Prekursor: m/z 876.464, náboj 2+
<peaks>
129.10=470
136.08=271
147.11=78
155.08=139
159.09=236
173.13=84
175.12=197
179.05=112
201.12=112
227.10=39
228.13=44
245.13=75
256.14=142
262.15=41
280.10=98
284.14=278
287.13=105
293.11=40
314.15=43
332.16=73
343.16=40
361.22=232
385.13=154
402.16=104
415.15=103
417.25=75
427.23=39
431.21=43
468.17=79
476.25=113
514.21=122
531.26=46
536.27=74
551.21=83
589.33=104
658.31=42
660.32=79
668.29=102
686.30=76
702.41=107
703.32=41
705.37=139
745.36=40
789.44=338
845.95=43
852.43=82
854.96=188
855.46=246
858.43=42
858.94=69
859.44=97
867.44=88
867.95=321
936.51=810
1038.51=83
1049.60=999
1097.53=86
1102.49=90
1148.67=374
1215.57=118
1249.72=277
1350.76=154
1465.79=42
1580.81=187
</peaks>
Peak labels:
  175.12 y1+
  262.15 y2+
  361.22 y3+
  476.25 y4+
  589.33 y5+
  702.41 y6+
  789.44 y7+
  936.51 y8+
  1049.60 y9+
  1148.67 y10+
  1249.72 y11+
  1350.76 y12+
  1465.79 y13+
  1580.81 y14+
  287.13 b2+
  402.16 b3+
  703.32 b6+
  385.13 b3-NH3+
  686.30 b6-NH3+
  867.95 p-NH3++
  173.13 internal-TV-CO
  201.12 internal-TV
Peptide: (+43.01)-KDDTTVIFSLLDVSR
Posterior probability: 90%
Explained intensity: 53%; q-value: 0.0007; Protein match: Uncharacterized protein (NEMVEDRAFT_v1g213955, A7SL33); Location: 157-171; Species: Nematostella vectensis

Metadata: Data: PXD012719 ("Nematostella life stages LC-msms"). Species: Nematostella vectensis. Digestion enzyme: trypsin. Mass spectrometer: Q Exactive. Fragmentation method: HCD.